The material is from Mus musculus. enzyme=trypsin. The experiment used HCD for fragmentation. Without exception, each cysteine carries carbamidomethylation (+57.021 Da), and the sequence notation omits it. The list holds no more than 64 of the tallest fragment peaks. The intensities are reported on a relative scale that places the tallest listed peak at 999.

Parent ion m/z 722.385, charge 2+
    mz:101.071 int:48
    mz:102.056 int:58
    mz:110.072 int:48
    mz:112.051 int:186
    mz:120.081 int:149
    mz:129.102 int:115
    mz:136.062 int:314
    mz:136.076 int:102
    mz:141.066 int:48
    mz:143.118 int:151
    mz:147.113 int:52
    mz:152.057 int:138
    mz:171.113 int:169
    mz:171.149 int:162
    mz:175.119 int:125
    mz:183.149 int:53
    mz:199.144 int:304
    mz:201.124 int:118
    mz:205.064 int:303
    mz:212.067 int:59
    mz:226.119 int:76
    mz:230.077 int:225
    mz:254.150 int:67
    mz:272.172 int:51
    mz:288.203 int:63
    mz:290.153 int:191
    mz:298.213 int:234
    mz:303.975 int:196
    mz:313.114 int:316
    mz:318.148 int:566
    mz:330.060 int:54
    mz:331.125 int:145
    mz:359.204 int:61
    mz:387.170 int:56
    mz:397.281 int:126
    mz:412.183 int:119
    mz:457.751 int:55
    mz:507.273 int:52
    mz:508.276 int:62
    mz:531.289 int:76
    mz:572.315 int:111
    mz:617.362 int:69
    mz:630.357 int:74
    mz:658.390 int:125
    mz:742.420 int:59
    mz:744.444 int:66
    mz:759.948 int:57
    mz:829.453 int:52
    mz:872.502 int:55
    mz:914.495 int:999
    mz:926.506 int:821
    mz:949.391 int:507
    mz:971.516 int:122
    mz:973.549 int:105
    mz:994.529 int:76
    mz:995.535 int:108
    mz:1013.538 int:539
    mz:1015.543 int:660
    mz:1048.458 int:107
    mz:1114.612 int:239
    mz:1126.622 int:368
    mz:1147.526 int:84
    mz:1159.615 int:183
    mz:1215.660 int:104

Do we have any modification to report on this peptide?
Modified: yes (oxidation on M1).

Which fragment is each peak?
175.119,y1+ +R
272.172,y2+ +P
359.204,y3+ +S
572.315,y6+ +GGV
742.420,y8+ +GI
829.453,y9+ +S
926.506,y10+ +P
1013.538,y11+ +S
507.273,y11++
1126.622,y12+ +L
205.064,b2+ +M(+15.99)G
318.148,b3+ +L
995.535,y11-H2O+
141.066,b2-CH4SO+
254.150,b3-CH4SO+
290.153,a3+

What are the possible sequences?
{"M(+15.99)GLLSPSGIGGVSPR": "99%"}
Another precursor seems to contribute: NDTVTPAELSELR, 2+, precursor 722.87. Ions: b2+ 230.077, y2+ 288.203, b3+ 331.125, y5+ 617.362, y8+ 914.495, y9+ 1015.543, y10+ 1114.612, y11+ 1215.660